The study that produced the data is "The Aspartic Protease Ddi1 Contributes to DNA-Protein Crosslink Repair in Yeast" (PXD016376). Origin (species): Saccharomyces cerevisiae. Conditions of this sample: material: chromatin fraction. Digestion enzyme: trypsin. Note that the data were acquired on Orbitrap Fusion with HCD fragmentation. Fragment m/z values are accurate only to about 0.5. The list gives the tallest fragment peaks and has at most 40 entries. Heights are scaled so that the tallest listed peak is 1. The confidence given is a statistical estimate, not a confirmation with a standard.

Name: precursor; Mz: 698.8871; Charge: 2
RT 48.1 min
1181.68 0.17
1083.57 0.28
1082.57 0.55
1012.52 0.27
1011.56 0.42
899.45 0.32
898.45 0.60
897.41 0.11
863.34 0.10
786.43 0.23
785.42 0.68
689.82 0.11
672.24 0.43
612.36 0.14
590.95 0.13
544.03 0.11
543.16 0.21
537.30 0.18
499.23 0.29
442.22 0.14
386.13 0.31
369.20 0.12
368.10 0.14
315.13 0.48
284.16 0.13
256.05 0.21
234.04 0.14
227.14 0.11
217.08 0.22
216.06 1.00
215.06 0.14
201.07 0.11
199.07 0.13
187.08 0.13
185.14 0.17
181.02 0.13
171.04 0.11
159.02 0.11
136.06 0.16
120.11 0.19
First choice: SQVALILETGEAR[Label:13C(6)15N(4)] (0.99)
Share of listed intensity explained: 72%
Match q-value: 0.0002
Matched peaks: {"216.06": "b2", "785.42": "y7", "898.45": "y8", "1082.57": "y10", "315.13": "b3", "672.24": "y6", "1011.56": "y9", "899.45": "y8 iso1", "386.13": "b4", "499.23": "b5", "1083.57": "y10 iso1", "786.43": "y7 iso1", "256.05": "y2", "543.16": "y5", "185.14": "y1", "1181.68": "y11", "612.36": "b6", "368.10": "y3-NH3 or b4-H2O", "442.22": "y4", "199.07": "b2-NH3", "689.82": "p-H2O 2+"}